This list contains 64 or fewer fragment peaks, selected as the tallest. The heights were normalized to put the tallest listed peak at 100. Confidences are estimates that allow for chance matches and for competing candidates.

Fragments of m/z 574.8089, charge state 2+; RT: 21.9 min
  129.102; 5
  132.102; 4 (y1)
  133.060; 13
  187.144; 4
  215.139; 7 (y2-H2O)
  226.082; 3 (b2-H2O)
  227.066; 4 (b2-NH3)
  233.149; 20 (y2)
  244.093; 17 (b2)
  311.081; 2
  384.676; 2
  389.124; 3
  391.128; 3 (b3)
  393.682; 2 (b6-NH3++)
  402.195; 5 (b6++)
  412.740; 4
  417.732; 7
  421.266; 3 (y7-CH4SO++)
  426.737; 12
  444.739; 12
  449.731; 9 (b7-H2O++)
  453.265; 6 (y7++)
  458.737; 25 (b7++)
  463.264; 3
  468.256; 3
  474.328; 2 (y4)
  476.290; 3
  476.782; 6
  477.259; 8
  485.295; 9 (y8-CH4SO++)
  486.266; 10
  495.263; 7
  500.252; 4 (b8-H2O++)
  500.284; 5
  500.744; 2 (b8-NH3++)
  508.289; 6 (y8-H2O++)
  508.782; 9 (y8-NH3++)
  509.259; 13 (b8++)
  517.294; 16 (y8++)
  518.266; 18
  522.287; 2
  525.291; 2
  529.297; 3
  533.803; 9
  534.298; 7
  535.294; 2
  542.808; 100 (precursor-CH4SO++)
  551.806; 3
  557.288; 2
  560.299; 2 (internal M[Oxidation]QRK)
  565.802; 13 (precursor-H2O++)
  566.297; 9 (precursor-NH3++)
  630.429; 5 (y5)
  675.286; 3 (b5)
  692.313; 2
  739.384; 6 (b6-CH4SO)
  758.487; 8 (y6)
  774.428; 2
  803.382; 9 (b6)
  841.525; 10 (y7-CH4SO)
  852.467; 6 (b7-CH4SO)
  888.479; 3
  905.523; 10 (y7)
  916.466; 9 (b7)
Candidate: DQM[Oxidation]QRKLTL
Reliability: 0.99
Mods: oxidation on M3; Calculated monoisotopic mass: 1147.6019 Da; Precursor error: +1.1 ppm; Explained intensity: 69%; Bonds covered: 8 of 8; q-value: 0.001; Protein: NudC domain-containing protein 2 (NUDCD2, Q8WVJ2); Species: Homo sapiens; Residues the ladder does not order: none

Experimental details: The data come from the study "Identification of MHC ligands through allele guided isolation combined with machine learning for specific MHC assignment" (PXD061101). The sample derives from Homo sapiens. Sample conditions: strain: LP-1; material: cell line MHC class I immunopeptides; extract: sequential acetonitrile elution (mix). Take into account that no protease digestion was applied to these peptides. The mass spectrometer used was Q Exactive, with HCD as the fragmentation method.